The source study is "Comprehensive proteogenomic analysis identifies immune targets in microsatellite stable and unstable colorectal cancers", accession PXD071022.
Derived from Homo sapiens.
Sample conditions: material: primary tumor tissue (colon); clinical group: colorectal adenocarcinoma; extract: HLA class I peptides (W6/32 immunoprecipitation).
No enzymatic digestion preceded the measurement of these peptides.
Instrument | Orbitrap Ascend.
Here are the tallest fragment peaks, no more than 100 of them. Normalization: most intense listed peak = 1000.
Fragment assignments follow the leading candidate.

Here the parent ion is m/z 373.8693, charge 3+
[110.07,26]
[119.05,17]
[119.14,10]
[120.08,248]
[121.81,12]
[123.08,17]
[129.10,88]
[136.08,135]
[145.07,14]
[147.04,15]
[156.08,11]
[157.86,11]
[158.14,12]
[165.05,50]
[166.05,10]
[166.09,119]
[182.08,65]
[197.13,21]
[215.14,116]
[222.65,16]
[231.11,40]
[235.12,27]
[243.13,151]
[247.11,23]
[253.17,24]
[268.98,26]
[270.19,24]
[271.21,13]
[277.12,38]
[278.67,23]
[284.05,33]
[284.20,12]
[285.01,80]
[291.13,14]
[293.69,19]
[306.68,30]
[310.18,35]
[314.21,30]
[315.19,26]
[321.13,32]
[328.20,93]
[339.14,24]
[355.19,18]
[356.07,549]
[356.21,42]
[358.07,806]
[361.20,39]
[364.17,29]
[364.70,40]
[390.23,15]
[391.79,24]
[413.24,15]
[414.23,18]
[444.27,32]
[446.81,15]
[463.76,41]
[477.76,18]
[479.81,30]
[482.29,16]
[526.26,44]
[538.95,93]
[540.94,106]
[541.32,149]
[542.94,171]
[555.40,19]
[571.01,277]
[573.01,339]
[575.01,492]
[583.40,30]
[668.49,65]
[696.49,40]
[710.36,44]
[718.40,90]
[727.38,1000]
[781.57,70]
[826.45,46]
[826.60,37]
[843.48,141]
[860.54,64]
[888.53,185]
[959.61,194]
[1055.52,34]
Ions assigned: [(166.09, "y1 +F"), (270.19, "b2 +RL"), (541.32, "b4 +RD"), (306.68, "b5^2 +A"), (727.38, "b6 +D"), (826.45, "b7 +V"), (477.76, "b8^2 +Q"), (277.12, "y2-17"), (253.17, "b2-17"), (710.36, "b6-17"), (355.19, "b6-18^2"), (120.08, "imm. F")]
Peptide call: RLRDADVQF
Assignment confidence: 0.99
Other candidates: n/a
Chemical formula: C48H78N16O15
Monoisotopic mass: 1118.5833 Da
Explained intensity: 24%
Bond coverage: 6 of 8
Source protein: Nicotinate phosphoribosyltransferase (NAPRT, Q6XQN6)
Taxon: Homo sapiens
Neutral mass: 1118.586 Da
Order not shown by the fragments: R1-L2, R3-D4